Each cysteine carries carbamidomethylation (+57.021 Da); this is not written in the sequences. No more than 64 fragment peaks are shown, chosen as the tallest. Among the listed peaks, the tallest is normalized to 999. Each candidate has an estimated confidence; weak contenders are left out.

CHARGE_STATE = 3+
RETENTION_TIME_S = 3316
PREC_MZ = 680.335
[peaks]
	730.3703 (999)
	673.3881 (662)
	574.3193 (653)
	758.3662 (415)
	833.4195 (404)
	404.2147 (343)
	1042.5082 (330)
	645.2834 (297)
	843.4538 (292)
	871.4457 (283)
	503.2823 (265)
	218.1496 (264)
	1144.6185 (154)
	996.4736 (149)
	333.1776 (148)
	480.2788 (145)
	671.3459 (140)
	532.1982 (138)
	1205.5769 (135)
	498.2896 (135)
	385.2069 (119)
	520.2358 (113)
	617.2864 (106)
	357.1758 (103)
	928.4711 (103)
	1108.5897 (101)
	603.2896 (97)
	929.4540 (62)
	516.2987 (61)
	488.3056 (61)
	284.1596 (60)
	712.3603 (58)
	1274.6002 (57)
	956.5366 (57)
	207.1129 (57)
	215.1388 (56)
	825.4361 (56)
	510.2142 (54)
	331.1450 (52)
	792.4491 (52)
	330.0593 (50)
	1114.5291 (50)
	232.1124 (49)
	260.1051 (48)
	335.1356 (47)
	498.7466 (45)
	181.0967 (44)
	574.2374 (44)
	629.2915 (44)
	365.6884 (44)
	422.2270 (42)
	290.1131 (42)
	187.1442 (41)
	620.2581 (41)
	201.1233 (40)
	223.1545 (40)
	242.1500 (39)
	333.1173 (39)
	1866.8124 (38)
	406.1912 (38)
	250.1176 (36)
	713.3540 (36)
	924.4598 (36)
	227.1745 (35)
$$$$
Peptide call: AYCHILLGNYCVAVADAK via the M+1 peak (90%)
Share of listed intensity explained: 75%
Labelled peaks: y2 218.1496, y3 333.1776, y4 404.2147, y5 503.2823, y6 574.3193, y7 673.3881, y8 833.4195, y9 996.4736, y9^2+ 498.7466, b4 532.1982, b5 645.2834, b6 758.3662, b7 871.4457, b8 928.4711, b9 1042.5082, b10 1205.5769, b10^2+ 603.2896, y2-NH3 201.1233, a2 207.1129, a5 617.2864, a6 730.3703, a7 843.4538, int(IL) 227.1745, int(CV-CO) 232.1124, int(AVA) 242.1500, int(CV) 260.1051, int(CVA) 331.1450, int(GNY) 335.1356, int(AVAD) 357.1758

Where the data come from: The sample analysed here came from Homo sapiens. Experimental condition: material: cell lysate tryptic digest; method: 1D RP UHPLC-MS/MS, 90 min gradient. Peptides were generated by digestion with trypsin. Fragmentation by HCD.